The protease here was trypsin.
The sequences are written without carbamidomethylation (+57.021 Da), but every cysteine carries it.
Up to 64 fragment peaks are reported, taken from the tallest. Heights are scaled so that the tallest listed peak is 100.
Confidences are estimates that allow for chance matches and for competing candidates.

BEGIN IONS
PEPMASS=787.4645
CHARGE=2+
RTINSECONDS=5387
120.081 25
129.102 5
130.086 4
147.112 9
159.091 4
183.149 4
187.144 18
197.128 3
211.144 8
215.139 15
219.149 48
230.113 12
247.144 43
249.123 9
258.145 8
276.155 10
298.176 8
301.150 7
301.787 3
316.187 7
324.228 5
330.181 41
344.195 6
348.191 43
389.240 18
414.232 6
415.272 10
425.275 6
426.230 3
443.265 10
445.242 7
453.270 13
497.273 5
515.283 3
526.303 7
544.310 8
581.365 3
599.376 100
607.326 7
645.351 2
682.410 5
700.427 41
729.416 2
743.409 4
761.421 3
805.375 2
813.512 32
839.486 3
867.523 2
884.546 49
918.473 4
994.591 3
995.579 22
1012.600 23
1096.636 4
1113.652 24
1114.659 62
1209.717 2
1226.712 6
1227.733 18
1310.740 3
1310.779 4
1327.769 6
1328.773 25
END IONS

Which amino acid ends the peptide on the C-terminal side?
K, that is, lysine.

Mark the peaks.
147.112 y1 | 276.155 y2 | 389.240 y3 | 599.376 y5 | 700.427 y6 | 813.512 y7 | 884.546 y8 | 1012.600 y9 | 1113.652 y10 | 1327.769 y12 | 247.144 b2 | 348.191 b3 | 761.421 b7 | 129.102 y1-H2O | 130.086 y1-NH3 | 258.145 y2-H2O | 581.365 y5-H2O | 682.410 y6-H2O | 867.523 y8-NH3 | 994.591 y9-H2O | 995.579 y9-NH3 | 1096.636 y10-NH3 | 1209.717 y11-NH3 | 729.416 y13-NH3(2+) | 330.181 b3-H2O | 443.265 b4-H2O | 544.310 b5-H2O | 743.409 b7-H2O | 219.149 a2 | 183.149 int(PL-CO) | 187.144 int(TL-CO) | 197.128 int(TL-H2O) | 211.144 int(PL) | 215.139 int(TL) | 230.113 int(TQ) | 249.123 int(FT) | 298.176 int(TLT-H2O) | 301.150 int(TQA) | 316.187 int(TLT) | 324.228 int(PLL) | 414.232 int(LTQA) | 425.275 int(LTPL) | 453.270 int(PLLE) | 120.081 F immonium

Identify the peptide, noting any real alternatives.
VFTLTQALTPLLEK (prob. 99%)

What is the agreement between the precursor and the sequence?
By calculation the m/z is 787.4636, which means an error of +1.1 ppm.

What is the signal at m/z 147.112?
Ion y1 is the peak at m/z 147.112: the last residue (K), charge 1+.

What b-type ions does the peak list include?
b2, b3 and b7.

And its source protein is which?
Ketoreductase domain-containing protein (SMACR_08374, A0A8S8ZRU2), residues 163 to 176.